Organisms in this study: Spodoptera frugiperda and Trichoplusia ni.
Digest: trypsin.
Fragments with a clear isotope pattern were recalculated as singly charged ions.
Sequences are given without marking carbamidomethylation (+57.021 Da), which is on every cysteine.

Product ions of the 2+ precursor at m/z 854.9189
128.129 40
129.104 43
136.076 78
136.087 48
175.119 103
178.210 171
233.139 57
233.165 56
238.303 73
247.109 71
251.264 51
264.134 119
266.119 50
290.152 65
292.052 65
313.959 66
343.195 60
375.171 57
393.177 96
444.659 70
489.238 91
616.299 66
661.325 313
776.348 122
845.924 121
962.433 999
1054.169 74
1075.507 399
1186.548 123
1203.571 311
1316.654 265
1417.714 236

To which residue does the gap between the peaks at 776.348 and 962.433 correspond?
The difference is 186.085, which corresponds to tryptophan (W), residue mass 186.079.

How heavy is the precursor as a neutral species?
That works out to 1707.823 Da: (m/z − 1.00728) × 2.

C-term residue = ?
That is arginine (R).

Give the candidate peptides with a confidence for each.
QYTLQIWDTAGQER
Estimated confidence: almost certain, 99%

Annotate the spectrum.
Imm-Y	136.076
y1	175.119
a2	264.134
internal-TLQ	343.195
b3-H2O	375.171
b3	393.177
y4	489.238
b5-H2O	616.299
y6	661.325
y7	776.348
p-H2O^2	845.924
y8	962.433
y9	1075.507
y10-NH3	1186.548
y10	1203.571
y11	1316.654
y12	1417.714

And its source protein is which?
small monomeric GTPase (LOC113494534, A0A7E5VKB7, Trichoplusia ni), residues 66 to 79.

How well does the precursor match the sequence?
Since the calculated m/z is 854.9181, the error works out to +0.9 ppm.

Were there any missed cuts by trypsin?
There are none.

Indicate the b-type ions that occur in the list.
b3.